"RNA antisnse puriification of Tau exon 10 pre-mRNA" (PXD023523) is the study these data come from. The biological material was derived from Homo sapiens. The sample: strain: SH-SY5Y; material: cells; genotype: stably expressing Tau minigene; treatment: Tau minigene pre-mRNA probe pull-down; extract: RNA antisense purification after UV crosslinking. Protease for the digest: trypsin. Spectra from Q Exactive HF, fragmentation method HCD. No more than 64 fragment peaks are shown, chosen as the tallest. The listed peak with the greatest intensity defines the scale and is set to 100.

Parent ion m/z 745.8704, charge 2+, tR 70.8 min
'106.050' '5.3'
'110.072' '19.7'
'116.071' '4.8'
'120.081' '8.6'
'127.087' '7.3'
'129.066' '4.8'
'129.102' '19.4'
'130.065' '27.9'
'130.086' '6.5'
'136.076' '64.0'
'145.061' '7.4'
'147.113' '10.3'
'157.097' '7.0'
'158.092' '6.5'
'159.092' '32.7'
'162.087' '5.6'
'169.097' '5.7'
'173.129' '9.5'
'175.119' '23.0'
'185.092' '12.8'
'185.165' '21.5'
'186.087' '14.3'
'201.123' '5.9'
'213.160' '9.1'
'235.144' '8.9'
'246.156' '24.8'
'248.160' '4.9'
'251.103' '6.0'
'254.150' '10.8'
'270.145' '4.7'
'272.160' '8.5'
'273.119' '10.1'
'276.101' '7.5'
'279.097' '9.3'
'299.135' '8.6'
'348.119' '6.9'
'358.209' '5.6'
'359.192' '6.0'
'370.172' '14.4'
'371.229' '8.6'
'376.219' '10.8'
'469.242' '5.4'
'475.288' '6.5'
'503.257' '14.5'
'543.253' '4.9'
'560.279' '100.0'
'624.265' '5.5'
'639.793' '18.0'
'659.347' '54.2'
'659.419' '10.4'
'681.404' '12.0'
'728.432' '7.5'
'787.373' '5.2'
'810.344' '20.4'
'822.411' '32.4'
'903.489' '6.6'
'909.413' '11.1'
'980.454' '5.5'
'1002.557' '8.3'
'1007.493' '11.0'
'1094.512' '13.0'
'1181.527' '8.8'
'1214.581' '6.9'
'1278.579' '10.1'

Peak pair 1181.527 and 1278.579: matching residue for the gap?
gap=97.052; residue=proline (P); residue mass=97.053

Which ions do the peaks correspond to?
147.113 [y1 +K], 624.265 [y5], 810.344 [y6 +W], 909.413 [y7 +V], 980.454 [y8 +A], 1181.527 [y10 +SN], 1278.579 [y11 +P], 639.793 [y11²⁺], 213.160 [b2 +VL], 129.102 [y1-H2O], 130.086 [y1-NH3], 1214.581 [y11-CH4SO], 185.165 [a2], 273.119 [int SNA], 299.135 [int PSN], 370.172 [int PSNA], 469.242 [int PSNAV], 159.092 [Imm-W]

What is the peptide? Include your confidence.
VLPSNAVWM[+15.9949]ENSK
ID confidence: very high

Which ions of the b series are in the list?
b2.

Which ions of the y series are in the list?
y1, y5, y6, y7, y8, y10 and y11.